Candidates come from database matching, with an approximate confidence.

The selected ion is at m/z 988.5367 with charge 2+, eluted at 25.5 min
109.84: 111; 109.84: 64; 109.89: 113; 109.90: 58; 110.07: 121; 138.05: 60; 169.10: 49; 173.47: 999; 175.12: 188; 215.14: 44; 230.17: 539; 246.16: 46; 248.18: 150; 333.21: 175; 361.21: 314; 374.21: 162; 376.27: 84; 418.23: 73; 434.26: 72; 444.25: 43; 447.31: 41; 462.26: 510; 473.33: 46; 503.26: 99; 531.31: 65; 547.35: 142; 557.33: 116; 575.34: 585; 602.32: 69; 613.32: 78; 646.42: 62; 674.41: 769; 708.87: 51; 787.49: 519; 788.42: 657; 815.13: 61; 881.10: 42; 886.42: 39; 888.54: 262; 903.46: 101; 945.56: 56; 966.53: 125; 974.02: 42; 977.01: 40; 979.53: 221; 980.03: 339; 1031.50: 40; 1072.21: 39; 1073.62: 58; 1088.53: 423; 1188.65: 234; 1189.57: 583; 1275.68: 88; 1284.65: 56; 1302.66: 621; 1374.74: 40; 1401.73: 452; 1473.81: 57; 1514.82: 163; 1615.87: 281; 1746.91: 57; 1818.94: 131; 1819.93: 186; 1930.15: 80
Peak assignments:
175.12	y1
246.16	y2
374.21	y3
503.26	y4
602.32	y5
788.42	y7
903.46	y8
1088.53	y10
1189.57	y11
1302.66	y12
1401.73	y13
1514.82	y14
1615.87	y15
361.21	b1
462.26	b2
575.34	b3
674.41	b4
787.49	b5
888.54	b6
945.56	b7
1073.62	b8
1188.65	b9
1275.68	b10
1374.74	b11
1473.81	b12
886.42	y8-NH3
1284.65	y12-H2O
444.25	b2-H2O
557.33	b3-H2O
333.21	a1
434.26	a2
547.35	a3
646.42	a4
979.53	p-H2O^2
980.03	p-NH3^2
215.14	internal TI
230.17	intact tag
Peptide matches:
1) [TMT6plex]-MTIVLTGQDSVVEQAR (confident)
Calculated monoisotopic mass: 1975.0611 Da | Matched intensity: 75% | Cleavages seen: 15 of 15 | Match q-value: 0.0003 | Source protein: Acetolactate synthase small subunit-like protein (CTHT_0008710, G0S046) | Protein positions: 131-146 | Taxon: Chaetomium thermophilum | Measured neutral mass: 1975.059 Da | Residues the ladder does not order: none

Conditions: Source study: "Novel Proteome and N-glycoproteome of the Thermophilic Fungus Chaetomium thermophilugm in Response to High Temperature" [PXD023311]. The sample was obtained from Thermochaetoides thermophila. Recorded for this sample: strain: CGMCC 3.17990; material: mycelium; medium: CCM medium; time: 3 days growth; temperature: 30, 50 and 55 °C mixed in one TMT set; fraction: 4. enzyme=trypsin. MS2 spectra: HCD, acquired on Q Exactive Plus.